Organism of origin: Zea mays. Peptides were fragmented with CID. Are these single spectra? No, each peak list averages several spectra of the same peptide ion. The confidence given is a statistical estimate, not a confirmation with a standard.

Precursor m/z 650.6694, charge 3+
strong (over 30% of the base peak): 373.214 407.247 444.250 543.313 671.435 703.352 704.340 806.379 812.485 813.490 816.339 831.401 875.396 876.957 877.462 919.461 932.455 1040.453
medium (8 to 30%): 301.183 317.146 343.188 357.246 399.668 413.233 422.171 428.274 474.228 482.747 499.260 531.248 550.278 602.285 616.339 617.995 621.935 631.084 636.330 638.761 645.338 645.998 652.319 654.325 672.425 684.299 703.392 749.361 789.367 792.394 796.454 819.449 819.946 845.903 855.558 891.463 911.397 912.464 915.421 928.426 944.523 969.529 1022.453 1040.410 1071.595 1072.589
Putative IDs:
  KC(cam)LAEFGIVTQC(cam)VAPTR [very strong]
Mods: carbamidomethylation on C2 and carbamidomethylation on C12 | Elemental formula: C84H140N24O25S2 | Monoisotopic mass: 1948.9863 Da | Explained intensity: 34% | Bond coverage: 10 of 16 | Stretches of unproven order: K1-E5, P15-R17
What each peak is:
- 373.214: y3
- 444.250: y4
- 543.313: y5
- 602.285: b5
- 703.352: y6
- 704.340: b12++
- 749.361: b6
- 789.367: b14++
- 806.379: b7
- 831.401: y7
- 891.463: a8
- 915.421: y8-NH3
- 919.461: b8
- 932.455: y8